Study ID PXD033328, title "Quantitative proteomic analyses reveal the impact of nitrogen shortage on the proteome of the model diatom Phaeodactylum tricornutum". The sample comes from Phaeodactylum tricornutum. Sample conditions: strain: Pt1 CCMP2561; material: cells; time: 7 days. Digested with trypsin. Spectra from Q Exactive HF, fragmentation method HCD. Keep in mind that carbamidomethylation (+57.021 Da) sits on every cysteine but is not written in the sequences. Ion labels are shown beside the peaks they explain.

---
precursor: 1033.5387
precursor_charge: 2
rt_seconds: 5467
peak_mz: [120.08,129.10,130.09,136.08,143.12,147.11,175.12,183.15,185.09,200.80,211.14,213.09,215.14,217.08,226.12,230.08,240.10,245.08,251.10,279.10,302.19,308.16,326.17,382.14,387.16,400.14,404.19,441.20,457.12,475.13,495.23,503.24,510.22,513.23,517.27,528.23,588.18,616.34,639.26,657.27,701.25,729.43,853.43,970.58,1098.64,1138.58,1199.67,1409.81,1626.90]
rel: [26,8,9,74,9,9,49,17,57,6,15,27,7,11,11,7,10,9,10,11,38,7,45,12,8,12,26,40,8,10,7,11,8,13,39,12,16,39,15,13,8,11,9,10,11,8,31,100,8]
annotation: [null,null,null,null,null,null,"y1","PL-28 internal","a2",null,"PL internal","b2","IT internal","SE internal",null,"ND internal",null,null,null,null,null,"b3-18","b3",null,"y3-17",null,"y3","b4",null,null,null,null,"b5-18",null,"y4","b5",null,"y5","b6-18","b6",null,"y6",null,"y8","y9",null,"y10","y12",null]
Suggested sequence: DPLDSEPITQQLIVINDR (confidence 0.99)
PTMs: none
Formula: C89H148N24O32
Monoisotopic mass: 2065.0691 Da
Mass error: -3.0 ppm
Matched intensity: 63%
Cleavages seen: 13 of 17
Protein: glutamate synthase (ferredoxin) (GltX, B7GAZ5)
Position in protein: 205-222
Precursor neutral mass: 2065.063 Da
Order not shown by the fragments: D1-P2, P7-I8, Q11-L12, N16-D17